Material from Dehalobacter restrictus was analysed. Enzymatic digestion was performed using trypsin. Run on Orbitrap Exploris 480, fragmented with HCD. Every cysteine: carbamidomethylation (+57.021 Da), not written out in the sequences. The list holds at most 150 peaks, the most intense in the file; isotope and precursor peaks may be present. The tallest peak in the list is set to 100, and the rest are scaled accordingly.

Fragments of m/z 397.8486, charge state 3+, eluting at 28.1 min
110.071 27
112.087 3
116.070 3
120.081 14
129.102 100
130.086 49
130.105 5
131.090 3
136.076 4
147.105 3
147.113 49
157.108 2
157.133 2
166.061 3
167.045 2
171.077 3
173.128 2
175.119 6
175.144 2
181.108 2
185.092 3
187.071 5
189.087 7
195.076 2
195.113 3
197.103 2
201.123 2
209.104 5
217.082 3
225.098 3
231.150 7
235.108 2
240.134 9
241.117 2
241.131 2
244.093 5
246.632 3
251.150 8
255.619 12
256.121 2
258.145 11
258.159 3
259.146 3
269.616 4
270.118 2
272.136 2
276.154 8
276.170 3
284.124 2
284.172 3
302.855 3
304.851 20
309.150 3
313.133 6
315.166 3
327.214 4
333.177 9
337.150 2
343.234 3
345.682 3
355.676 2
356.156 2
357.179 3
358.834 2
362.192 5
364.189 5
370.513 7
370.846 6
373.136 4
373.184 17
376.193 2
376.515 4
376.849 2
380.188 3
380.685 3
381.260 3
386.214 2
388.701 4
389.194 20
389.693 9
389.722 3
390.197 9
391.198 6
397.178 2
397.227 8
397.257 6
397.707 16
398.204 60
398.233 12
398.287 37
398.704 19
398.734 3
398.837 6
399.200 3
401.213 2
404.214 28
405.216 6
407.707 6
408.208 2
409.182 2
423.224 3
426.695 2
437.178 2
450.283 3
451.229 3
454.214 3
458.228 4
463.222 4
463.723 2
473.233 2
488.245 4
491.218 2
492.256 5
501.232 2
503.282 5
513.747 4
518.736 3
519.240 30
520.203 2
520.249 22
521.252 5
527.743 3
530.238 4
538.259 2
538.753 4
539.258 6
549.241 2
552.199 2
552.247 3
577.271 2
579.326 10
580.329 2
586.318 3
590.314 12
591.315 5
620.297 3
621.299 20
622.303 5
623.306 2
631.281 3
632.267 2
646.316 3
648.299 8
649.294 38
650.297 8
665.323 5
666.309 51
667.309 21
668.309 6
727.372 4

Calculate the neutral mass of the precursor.
A neutral mass of 1190.524 Da follows from (m/z − 1.00728) × 3.

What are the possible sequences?
M[Oxidation]ETSHSLNEK
Estimated confidence: 0.99

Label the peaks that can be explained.
| m/z | ion |
|---|---|
| 110.071 | H immonium |
| 129.102 | y1-H2O |
| 130.086 | y1-NH3 |
| 130.105 | y1-H2O iso1 |
| 131.090 | y1-NH3 iso1 |
| 147.113 | y1 |
| 258.145 | y2-H2O |
| 259.146 | y2-H2O iso1 |
| 276.154 | y2 |
| 315.166 | int(SLN) |
| 355.676 | y6-NH3++ |
| 357.179 | int(LNE) |
| 364.189 | y6++ |
| 376.515 | parent-CH4SO+++ |
| 376.849 | parent-CH4SO+++ iso1 |
| 407.707 | y7++ |
| 408.208 | y7++ iso1 |
| 458.228 | y8++ |
| 503.282 | y4 |
| 513.747 | y9-H2O++ |
| 590.314 | y5 |
| 591.315 | y5 iso1 |
| 727.372 | y6 |

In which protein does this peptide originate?
Orotidine 5'-phosphate decarboxylase (pyrF, A0A857DK19), residues 1 to 10.

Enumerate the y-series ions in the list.
y1, y2, y4, y5, y6, y7 and y8.